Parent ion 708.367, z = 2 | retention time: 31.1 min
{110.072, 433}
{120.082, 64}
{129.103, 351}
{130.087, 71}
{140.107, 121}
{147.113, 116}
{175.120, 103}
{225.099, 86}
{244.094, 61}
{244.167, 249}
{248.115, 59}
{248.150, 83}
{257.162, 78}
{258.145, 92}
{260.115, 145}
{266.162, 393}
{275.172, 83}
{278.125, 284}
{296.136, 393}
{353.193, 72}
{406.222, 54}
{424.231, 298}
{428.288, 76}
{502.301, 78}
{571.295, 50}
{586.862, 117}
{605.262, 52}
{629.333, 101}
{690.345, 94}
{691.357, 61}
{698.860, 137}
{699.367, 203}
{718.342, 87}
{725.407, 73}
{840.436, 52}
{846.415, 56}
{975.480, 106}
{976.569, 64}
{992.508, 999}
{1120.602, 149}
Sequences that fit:
1. ASHKPTYENLQK, secure, 99%
PTMs: none; Formula: C62H98N18O20; Intensity explained: 74%; Backbone bonds with an ion: 6 of 11; Residues whose order the peaks leave open: A1-S2, P5-E8, N9-L10
Ions assigned: [(147.11, "y1"), (275.17, "y2"), (502.30, "y4"), (992.51, "y8"), (1120.60, "y9"), (629.33, "y10²⁺"), (296.14, "b3"), (424.23, "b4"), (129.10, "y1-H2O"), (130.09, "y1-NH3"), (257.16, "y2-H2O"), (258.15, "y2-NH3"), (975.48, "y8-NH3"), (278.13, "b3-H2O"), (406.22, "b4-H2O"), (699.37, "prec-H2O²⁺"), (225.10, "int. SH"), (244.09, "int. EN"), (266.16, "int. HK"), (353.19, "int. SHK"), (605.26, "int. PTYEN"), (718.34, "int. PTYENL"), (110.07, "imm(H)")]

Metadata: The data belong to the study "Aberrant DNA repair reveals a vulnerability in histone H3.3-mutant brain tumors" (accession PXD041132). Taxonomy: Homo sapiens. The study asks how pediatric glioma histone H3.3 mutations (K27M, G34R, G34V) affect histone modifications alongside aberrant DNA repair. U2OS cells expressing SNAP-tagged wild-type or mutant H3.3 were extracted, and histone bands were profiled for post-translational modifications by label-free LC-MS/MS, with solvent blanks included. Sample conditions: strain: U2OS; material: cells (histone gel bands from total extract). Digestion: trypsin. Instrument: Q Exactive HF; fragmentation: HCD.